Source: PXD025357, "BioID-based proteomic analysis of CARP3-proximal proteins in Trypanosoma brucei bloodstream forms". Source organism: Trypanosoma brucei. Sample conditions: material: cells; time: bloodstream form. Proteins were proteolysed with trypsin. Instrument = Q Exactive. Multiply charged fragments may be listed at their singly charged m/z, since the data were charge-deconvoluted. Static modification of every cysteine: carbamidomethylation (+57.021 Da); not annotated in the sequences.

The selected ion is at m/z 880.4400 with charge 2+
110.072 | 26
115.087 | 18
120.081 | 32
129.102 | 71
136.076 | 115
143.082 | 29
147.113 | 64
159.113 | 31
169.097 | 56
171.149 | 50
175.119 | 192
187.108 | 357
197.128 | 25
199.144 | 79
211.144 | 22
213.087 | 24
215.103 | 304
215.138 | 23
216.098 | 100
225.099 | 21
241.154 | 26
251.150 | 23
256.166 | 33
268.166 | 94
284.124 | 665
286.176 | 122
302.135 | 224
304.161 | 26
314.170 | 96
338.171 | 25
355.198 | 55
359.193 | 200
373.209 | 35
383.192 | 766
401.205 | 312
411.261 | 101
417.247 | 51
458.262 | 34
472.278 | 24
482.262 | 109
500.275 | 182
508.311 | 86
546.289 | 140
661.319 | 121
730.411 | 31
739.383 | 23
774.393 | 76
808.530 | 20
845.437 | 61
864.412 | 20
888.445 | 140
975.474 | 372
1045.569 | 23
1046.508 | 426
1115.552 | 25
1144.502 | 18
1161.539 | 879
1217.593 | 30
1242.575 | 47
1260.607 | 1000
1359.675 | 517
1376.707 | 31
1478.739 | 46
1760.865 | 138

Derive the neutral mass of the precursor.
Subtract 1.00728 from the m/z and multiply the result by 2: 1758.865 Da.

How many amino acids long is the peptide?
A total of 16 residues.

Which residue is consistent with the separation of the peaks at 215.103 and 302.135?
The spacing of 87.032 matches serine (S), whose residue mass is 87.032.

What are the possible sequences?
DVSVVVDASNLDEIER (high)

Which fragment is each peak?
171.149: int(VV-CO)
175.119: y1
187.108: a2
199.144: int(VV)
215.103: b2
268.166: int(VSV-H2O)
284.124: b3-H2O
286.176: int(VSV)
302.135: b3
304.161: y2
314.170: int(VVD)
373.209: a4
383.192: b4-H2O
401.205: b4
417.247: y3
472.278: a5
482.262: b5-H2O
500.275: b5
546.289: y4
661.319: y5
774.393: y6
888.445: y7
975.474: y8
1046.508: y9
1144.502: y10-NH3
1161.539: y10
1260.607: y11
1359.675: y12

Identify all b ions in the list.
b2, b3, b4 and b5.

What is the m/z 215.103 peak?
For m/z 215.103, the assignment is b2: the first 2 residues (DV), charge 1+.

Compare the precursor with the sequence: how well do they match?
Against the calculated m/z of 880.4391, the error is +1.1 ppm.